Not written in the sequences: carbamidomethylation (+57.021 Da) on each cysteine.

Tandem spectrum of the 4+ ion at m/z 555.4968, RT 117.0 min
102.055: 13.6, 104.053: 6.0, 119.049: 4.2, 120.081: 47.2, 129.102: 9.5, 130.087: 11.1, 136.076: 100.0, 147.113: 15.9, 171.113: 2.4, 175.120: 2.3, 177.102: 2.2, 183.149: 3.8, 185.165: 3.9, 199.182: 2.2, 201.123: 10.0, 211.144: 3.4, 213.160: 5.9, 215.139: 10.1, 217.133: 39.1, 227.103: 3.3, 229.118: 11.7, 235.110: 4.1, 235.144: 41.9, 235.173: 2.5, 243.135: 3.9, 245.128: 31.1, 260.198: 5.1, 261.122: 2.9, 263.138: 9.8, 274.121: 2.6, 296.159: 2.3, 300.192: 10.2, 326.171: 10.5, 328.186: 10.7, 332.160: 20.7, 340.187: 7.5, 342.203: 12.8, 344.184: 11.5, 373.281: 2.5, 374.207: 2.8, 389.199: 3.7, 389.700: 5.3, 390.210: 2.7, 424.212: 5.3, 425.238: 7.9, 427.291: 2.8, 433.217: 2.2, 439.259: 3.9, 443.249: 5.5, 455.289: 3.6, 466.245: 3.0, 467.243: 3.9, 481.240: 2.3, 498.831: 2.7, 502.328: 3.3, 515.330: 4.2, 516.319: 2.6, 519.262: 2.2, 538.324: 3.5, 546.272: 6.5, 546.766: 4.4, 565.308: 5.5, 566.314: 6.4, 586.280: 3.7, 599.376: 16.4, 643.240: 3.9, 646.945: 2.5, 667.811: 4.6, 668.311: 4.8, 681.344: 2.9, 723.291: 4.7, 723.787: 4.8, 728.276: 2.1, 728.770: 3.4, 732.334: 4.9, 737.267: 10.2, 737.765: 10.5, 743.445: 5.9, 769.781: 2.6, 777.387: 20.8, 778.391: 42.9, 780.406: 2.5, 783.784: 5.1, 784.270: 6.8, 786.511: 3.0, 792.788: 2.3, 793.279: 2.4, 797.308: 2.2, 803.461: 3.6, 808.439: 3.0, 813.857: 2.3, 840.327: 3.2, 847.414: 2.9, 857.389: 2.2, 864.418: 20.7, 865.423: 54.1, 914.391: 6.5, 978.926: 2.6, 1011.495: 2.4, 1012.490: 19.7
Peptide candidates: no reliable match

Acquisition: For digestion, trypsin was used. Fragmentation by HCD; spectra measured on Orbitrap Exploris 480.